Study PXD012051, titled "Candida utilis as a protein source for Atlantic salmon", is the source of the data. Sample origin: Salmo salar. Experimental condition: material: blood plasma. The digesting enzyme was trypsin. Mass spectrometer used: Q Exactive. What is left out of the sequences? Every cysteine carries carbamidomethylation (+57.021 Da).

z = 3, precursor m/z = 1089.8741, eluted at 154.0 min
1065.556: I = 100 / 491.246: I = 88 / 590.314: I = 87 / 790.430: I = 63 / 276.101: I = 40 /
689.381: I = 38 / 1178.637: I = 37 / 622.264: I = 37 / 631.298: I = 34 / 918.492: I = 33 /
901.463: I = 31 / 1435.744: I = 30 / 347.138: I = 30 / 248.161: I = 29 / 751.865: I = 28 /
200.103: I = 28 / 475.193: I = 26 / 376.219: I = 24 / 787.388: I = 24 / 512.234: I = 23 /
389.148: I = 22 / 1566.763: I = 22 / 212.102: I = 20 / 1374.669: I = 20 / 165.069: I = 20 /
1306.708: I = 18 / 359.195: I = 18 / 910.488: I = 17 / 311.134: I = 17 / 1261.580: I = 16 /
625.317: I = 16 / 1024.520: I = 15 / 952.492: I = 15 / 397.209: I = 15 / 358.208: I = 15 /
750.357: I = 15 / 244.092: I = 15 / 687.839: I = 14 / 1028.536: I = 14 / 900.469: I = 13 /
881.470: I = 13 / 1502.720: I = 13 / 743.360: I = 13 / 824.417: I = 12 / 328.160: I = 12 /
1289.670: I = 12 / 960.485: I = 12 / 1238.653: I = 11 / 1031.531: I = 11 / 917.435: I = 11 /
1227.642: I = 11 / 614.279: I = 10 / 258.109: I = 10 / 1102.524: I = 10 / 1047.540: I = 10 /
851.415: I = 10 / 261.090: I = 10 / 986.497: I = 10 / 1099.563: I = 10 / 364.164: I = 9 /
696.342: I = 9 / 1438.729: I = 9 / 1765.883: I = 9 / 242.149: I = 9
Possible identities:
1. M(+15.99)QAQFKPLADDLQAQMEQLFQTVVDQTK - 0.99
PTMs: oxidation on M1
Formula: C142H227N37O47S2
Monoisotopic mass: 3266.5951 Da
Matched intensity: 85%
Cleavages seen: 23 of 27
Protein's organism: Salmo salar
Observed mass: 3266.600 Da
Order taken from the database: M1-Q2, P7-L8, T27-K28
Ion assignments: 200.103 [int(QA)]; 212.102 [b2-CH4SO+]; 242.149 [int(LQ)]; 244.092 [int(DQ)]; 248.161 [y2+]; 258.109 [int(EQ)]; 261.090 [int(ME)]; 276.101 [b2+]; 328.160 [int(QAQ)]; 347.138 [b3+]; 358.208 [y3-H2O+]; 359.195 [y3-NH3+]; 376.219 [y3+]; 389.148 [int(QME)]; 397.209 [int(PLAD)]; 475.193 [b4+]; 491.246 [y4+]; 512.234 [int(PLADD)]; 590.314 [y5+]; 622.264 [b5+]; 625.317 [int(PLADDL)]; 631.298 [b11++]; 687.839 [b12++]; 689.381 [y6+]; 743.360 [b13-NH3++]; 750.357 [b6+]; 751.865 [b13++]; 787.388 [b14++]; 790.430 [y7+]; 851.415 [b15++]; 900.469 [y8-H2O+]; 901.463 [y8-NH3+]; 918.492 [y8+]; 960.485 [b8+]; 1031.531 [b9+]; 1047.540 [y9-H2O+]; 1065.556 [y9+]; 1178.637 [y10+]; 1261.580 [b11+]; 1289.670 [y11-NH3+]; 1306.708 [y11+]; 1374.669 [b12+]; 1435.744 [y12+]; 1438.729 [b13-CH4SO+]; 1502.720 [b13+]; 1566.763 [y13+]; 1765.883 [y15+]